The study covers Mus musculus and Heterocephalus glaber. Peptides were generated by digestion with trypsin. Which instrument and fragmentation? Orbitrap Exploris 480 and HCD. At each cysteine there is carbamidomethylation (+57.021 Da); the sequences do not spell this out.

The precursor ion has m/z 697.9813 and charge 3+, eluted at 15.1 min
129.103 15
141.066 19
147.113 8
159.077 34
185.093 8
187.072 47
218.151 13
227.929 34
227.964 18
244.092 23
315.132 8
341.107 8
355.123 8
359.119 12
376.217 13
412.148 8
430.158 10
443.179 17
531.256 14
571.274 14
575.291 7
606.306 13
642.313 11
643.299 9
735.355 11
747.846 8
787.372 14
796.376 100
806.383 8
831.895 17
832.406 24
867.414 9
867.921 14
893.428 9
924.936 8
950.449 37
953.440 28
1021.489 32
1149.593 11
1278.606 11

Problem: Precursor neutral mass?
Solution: 2090.922 Da. Working: subtract the proton mass 1.00728 from the m/z, then multiply by 3.

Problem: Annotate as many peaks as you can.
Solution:
129.10: y1-H2O
147.11: y1
159.08: a2
185.09: PS internal
187.07: b2
218.15: y2
244.09: b3
315.13: GDAA internal
341.11: b4-H2O
359.12: b4
376.22: y4
412.15: b5-H2O
430.16: b5
443.18: PSEE internal
571.27: PSEEK internal
575.29: y12²⁺
606.31: y6
642.31: PSEEKA internal
735.36: y7
747.85: y15²⁺
787.37: y16-H2O²⁺
796.38: y16²⁺
806.38: y8
831.90: y17²⁺
867.41: y18²⁺
867.92: y18²⁺ iso1
893.43: y9
924.94: y19²⁺
950.45: y10
953.44: y20²⁺
1021.49: y11
1149.59: y12
1278.61: y13

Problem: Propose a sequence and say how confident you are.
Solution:
1) GEGDAAPSEEKAGSAETESAAK | near certain, 99%

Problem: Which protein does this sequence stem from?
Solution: Neuromodulin (Gap43, P06837, Mus musculus), residues 115 to 136.

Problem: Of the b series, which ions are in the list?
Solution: b2, b3, b4 and b5.

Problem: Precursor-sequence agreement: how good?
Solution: Referenced to the computed m/z of 697.9819, the error is -0.9 ppm.

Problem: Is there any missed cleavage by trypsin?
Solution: The enzyme failed to cut after K11, giving a count of 1.